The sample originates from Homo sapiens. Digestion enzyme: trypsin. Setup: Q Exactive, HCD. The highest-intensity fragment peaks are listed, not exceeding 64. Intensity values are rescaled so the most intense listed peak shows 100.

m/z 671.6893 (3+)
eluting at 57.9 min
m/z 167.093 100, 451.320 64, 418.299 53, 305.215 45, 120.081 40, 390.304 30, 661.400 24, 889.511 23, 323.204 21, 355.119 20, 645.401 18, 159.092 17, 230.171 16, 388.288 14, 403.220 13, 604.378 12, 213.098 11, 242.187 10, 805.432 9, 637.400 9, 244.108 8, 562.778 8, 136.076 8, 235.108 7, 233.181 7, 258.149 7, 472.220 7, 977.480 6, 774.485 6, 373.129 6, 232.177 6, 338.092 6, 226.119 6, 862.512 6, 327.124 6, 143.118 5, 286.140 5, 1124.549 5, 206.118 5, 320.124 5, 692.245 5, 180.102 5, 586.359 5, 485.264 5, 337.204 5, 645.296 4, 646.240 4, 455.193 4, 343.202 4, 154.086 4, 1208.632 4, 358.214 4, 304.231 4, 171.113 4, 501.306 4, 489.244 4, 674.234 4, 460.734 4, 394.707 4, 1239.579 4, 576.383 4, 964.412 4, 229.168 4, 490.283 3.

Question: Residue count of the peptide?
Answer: 11 residues long.

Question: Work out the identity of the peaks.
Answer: 451.320 = y1+, 645.401 = y2+, 323.204 = y2++, 805.432 = y3+, 403.220 = y3++, 460.734 = y4++, 977.480 = y5+, 489.244 = y5++, 1124.549 = y6+, 562.778 = y6++, 1239.579 = y7+, 418.299 = b1+, 604.378 = b2+, 661.400 = b3+, 774.485 = b4+, 889.511 = b5+, 1208.632 = b8+, 394.707 = y3-NH3++, 390.304 = a1+, 576.383 = a2+, 143.118 = internal-GL-CO, 171.113 = internal-GL, 244.108 = internal-WG, 286.140 = internal-GLD, 320.124 = internal-DFG, 327.124 = internal-C(cam)H(cam)-CO, 355.119 = internal-C(cam)H(cam), 472.220 = internal-WGLD, 120.081 = F immonium, 159.092 = W immonium, 305.215 = whole tag

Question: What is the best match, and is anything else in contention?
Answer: (tmtpro)-IWGLDFGDC(cam)H(cam)K(tmtpro) 0.90

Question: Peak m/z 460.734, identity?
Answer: The identity of the m/z 460.734 peak is y4++: the last 4 residues (DCHK), charge 2+.